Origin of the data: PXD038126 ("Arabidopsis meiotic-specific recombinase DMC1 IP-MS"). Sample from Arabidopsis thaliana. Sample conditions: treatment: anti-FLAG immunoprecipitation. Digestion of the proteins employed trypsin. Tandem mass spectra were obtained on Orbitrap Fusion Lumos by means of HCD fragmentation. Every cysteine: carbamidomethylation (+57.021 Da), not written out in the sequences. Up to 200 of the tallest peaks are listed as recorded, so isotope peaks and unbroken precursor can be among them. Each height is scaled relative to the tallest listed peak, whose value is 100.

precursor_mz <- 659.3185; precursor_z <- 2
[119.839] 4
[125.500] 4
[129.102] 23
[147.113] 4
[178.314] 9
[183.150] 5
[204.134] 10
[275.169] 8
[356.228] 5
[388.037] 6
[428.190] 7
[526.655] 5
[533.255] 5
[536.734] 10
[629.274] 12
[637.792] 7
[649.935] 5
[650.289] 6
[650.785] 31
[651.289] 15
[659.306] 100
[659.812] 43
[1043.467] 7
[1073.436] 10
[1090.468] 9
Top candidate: KVQQGDEEEAGK (99%)
Modifications: none
Elemental formula: C53H88N16O23
Calculated monoisotopic mass: 1316.6208 Da
Error: +1.2 ppm
Backbone bonds with an ion: 6 of 11
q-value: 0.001
Protein: Probable sugar phosphate/phosphate translocator At4g32390 (At4g32390, Q9SUV2)
Taxon: Arabidopsis thaliana
Measured neutral mass: 1316.622 Da
Residues the ladder does not order: K1-V2, Q4-E7
Explained peaks: 129.102 = y1-H2O, 147.113 = y1, 204.134 = y2, 275.169 = y3, 356.228 = b3, 533.255 = y5, 536.734 = y10-H2O²⁺, 1043.467 = b9, 1073.436 = y10-NH3, 1090.468 = y10